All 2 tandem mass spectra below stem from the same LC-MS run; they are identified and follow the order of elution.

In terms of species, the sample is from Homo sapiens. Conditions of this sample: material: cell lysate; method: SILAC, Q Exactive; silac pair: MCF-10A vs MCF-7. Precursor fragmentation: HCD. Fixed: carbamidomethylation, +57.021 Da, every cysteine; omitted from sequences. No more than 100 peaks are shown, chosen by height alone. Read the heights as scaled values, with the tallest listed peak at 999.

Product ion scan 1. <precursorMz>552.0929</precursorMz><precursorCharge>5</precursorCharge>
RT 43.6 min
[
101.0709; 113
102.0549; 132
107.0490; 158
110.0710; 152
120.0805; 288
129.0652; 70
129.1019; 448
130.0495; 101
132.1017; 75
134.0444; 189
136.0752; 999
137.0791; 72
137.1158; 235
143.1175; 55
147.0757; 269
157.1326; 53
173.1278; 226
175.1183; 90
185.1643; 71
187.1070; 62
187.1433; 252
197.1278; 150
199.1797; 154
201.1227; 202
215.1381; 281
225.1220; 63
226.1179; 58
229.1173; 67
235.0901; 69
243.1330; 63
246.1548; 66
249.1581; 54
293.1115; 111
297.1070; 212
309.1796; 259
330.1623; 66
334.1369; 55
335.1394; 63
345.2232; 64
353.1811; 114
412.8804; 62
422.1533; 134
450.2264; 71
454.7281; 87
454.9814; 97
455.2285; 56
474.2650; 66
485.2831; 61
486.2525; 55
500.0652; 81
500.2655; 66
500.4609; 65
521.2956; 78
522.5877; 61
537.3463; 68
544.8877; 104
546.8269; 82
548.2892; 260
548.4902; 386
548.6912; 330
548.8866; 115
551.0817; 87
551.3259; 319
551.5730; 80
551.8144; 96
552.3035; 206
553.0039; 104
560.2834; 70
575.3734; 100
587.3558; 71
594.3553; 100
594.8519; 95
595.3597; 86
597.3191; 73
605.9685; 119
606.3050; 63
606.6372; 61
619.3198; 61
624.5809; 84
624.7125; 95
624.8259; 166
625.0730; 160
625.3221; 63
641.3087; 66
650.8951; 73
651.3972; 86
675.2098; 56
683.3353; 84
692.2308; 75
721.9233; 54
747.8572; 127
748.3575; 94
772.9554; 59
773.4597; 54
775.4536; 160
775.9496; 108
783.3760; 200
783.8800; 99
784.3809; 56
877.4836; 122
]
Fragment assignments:
| m/z | ion |
|---|---|
| 175.1183 | y1+ |
| 246.1548 | y2+ |
| 345.2232 | y3+ |
| 474.2650 | y4+ |
| 412.8804 | y10+++ |
| 683.3353 | y11++ |
| 747.8572 | y12++ |
| 783.3760 | y13++ |
| 522.5877 | y13+++ |
| 560.2834 | y14+++ |
| 605.9685 | y15+++ |
| 243.1330 | b2+ |
| 225.1220 | b2-H2O+ |
| 353.1811 | b3-H2O+ |
| 594.3553 | b5-H2O+ |
| 102.0549 | a1+ |
| 215.1381 | a2+ |
| 548.2892 | parent-H2O^5 |
| 548.4902 | parent-NH3^5 |
| 422.1533 | internal YEE |
| 101.0709 | Q immonium |
| 110.0710 | H immonium |
| 136.0752 | Y immonium |
| 137.0791 | Y immonium isotope |
| 548.6912 | parent-NH3^5 isotope |
| 548.8866 | parent-NH3^5 2nd isotope |
| 595.3597 | b5-H2O+ isotope |
| 606.3050 | y15+++ isotope |
| 606.6372 | y15+++ 2nd isotope |
| 748.3575 | y12++ isotope |
| 783.8800 | y13++ isotope |
| 784.3809 | y13++ 2nd isotope |
ID: EIQLKEAKHIAEEADRKYEEVAR isolated at M+1 90%
Mods: none | Elemental formula: C119H195N35O40 | Share of listed intensity explained: 38% | From protein: Tropomyosin alpha-3 chain (TPM3, P06753) | Organism: Homo sapiens | Stretches of unproven order: E1-I2, Q3-K8, A14-E19

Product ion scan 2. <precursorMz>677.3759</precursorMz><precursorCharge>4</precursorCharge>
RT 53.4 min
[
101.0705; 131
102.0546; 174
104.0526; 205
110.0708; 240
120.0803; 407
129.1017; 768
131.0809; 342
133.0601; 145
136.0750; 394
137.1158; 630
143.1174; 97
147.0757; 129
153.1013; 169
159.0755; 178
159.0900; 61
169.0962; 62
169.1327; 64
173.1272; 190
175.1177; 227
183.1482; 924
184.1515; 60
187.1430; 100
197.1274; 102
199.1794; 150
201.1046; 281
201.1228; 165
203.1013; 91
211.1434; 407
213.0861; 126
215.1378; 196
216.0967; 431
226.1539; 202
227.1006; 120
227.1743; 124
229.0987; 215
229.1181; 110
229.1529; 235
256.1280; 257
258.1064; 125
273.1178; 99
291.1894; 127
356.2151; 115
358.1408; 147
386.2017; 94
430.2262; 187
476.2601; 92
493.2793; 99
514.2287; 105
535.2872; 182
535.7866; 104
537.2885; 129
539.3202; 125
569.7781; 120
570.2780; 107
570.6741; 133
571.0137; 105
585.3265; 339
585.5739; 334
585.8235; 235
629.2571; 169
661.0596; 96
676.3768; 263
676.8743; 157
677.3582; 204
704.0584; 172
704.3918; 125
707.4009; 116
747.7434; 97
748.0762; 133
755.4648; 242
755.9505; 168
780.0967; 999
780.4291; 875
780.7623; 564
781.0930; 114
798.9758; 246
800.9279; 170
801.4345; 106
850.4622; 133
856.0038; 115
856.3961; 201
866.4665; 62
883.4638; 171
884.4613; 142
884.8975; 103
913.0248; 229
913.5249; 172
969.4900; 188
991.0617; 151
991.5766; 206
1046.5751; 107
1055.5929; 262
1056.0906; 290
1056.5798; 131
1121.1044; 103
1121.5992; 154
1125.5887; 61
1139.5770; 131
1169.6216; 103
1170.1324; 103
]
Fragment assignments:
| m/z | ion |
|---|---|
| 175.1177 | y1+ |
| 755.4648 | y13++ |
| 798.9758 | y14++ |
| 570.6741 | y15+++ |
| 913.0248 | y16++ |
| 991.0617 | y18++ |
| 661.0596 | y18+++ |
| 1055.5929 | y19++ |
| 704.0584 | y19+++ |
| 1121.1044 | y20++ |
| 747.7434 | y20+++ |
| 1169.6216 | y21++ |
| 780.0967 | y21+++ |
| 159.0755 | b2+ |
| 256.1280 | b3+ |
| 1046.5751 | y19-H2O++ |
| 131.0809 | a2+ |
| 358.1408 | internal PME |
| 514.2287 | internal PMEGV |
| 629.2571 | internal PMEGVD |
| 101.0705 | Q immonium |
| 102.0546 | E immonium |
| 104.0526 | M immonium |
| 571.0137 | y15+++ isotope |
| 704.3918 | y19+++ isotope |
| 748.0762 | y20+++ isotope |
| 780.4291 | y21+++ isotope |
| 780.7623 | y21+++ 2nd isotope |
| 781.0930 | y21+++ 3rd isotope |
| 913.5249 | y16++ isotope |
| 1056.0906 | y19++ isotope |
| 1121.5992 | y20++ isotope |
| 1170.1324 | y21++ isotope |
ID: SAPLPMEGVDISPKQDEGVLKVIKR 99%
Mods: none | Elemental formula: C119H204N32O37S | Share of listed intensity explained: 37% | From protein: Peptidyl-prolyl cis-trans isomerase FKBP4 (FKBP4, Q02790) | Organism: Homo sapiens | Stretches of unproven order: S1-A2, G8-V9, P13-K24